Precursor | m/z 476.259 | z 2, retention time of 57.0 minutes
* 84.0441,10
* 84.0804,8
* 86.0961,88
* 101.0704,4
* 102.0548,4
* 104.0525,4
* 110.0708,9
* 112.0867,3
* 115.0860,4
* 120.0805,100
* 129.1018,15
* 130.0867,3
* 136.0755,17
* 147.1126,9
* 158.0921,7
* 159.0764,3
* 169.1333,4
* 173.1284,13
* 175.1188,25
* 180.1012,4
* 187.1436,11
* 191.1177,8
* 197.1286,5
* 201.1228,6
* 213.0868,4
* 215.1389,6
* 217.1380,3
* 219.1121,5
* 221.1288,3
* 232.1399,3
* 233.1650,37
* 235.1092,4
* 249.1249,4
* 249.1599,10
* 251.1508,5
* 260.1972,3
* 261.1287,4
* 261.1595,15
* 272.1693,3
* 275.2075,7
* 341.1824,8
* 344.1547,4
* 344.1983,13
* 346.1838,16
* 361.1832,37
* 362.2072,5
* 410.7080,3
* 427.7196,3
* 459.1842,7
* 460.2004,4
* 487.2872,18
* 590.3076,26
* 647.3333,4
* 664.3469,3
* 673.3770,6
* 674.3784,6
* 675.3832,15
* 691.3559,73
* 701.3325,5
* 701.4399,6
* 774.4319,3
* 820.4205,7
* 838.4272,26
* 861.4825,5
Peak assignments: 175.12 y1, 232.14 y2, 346.18 y4, 590.31 y6, 691.36 y7, 838.43 y8, 261.16 b2, 362.21 b3, 158.09 y1-NH3, 460.20 y5-NH3, 820.42 y8-H2O, 410.71 y8-H2O 2+, 344.20 b3-H2O, 233.17 a2, 187.14 TI-CO internal, 197.13 TI-H2O internal, 215.14 TI internal, 221.13 FT-CO internal, 249.12 FT internal, 86.10 imm L/I, 104.05 imm M, 112.09 imm R-NH3, 120.08 imm F
Possible peptides:
- IFTIMGGGR, probability 0.99
Chemical formula: C42H70N12O11S
Calculated mass: 950.5008 Da
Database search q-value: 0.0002
Organism: Toxoplasma gondii
Observed mass: 950.503 Da
Order not fixed by the main ion series: I4-M5

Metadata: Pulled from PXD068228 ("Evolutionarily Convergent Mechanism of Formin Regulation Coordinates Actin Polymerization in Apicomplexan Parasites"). The sample comes from Toxoplasma gondii ME49. Sample details: strain: ME49; extract: in-gel tryptic digest. Proteins were cut into peptides with trypsin. The measurements were made on Orbitrap Eclipse.